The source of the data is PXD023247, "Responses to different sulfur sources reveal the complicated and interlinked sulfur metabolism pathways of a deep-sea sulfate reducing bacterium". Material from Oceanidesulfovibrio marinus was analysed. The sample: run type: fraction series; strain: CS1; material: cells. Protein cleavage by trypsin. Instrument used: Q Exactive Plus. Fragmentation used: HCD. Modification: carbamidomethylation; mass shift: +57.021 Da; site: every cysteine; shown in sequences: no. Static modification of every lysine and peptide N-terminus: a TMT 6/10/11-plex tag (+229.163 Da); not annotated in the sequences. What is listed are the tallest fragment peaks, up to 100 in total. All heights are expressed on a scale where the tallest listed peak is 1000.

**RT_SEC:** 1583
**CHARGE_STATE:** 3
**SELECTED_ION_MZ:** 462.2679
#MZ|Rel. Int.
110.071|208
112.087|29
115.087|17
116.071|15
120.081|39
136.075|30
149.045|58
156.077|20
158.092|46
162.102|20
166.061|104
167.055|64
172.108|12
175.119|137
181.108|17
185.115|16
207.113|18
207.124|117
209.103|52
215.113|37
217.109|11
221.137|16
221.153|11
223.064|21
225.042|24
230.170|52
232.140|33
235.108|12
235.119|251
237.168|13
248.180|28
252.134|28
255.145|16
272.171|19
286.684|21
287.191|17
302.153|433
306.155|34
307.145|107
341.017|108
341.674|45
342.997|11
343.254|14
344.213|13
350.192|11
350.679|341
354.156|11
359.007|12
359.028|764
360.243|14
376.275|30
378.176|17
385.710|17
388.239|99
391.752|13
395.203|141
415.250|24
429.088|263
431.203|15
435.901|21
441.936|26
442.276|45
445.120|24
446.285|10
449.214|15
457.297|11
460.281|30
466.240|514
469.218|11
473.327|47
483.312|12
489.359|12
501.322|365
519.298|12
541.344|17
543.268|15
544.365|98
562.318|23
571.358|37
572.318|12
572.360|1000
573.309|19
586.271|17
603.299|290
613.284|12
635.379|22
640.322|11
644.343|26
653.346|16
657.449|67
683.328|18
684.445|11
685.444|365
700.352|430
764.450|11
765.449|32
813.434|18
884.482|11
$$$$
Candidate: GTLALPHAYGR [0.55]; or GTIALPHAYGR [0.45]
The sequence fits with Ile and with Leu.
Precursor neutral mass: 1383.782 Da
Annotation (best match):
- 110.071: imm(H)
- 112.087: imm(R-NH3)
- 136.075: imm(Y)
- 158.092: y1-NH3
- 175.119: y1
- 181.108: int(HA-CO)
- 207.113: int(AY-CO)
- 207.124: int(PH-CO)
- 209.103: int(HA)
- 215.113: y2-NH3
- 230.170: whole tag
- 232.140: y2
- 235.108: int(AY)
- 235.119: int(PH)
- 287.191: b1
- 302.153: y5^2+
- 306.155: int(PHA)
- 350.679: y6^2+
- 360.243: a2
- 378.176: y3-NH3
- 388.239: b2
- 395.203: y3
- 449.214: y4-NH3
- 460.281: b7^2+
- 466.240: y4
- 469.218: int(PHAY)
- 473.327: a3
- 483.312: b3-H2O
- 501.322: b3
- 544.365: a4
- 572.360: b4
- 586.271: y5-NH3
- 603.299: y5
- 657.449: a5
- 683.328: y6-NH3
- 685.444: b5
- 700.352: y6
- 813.434: y7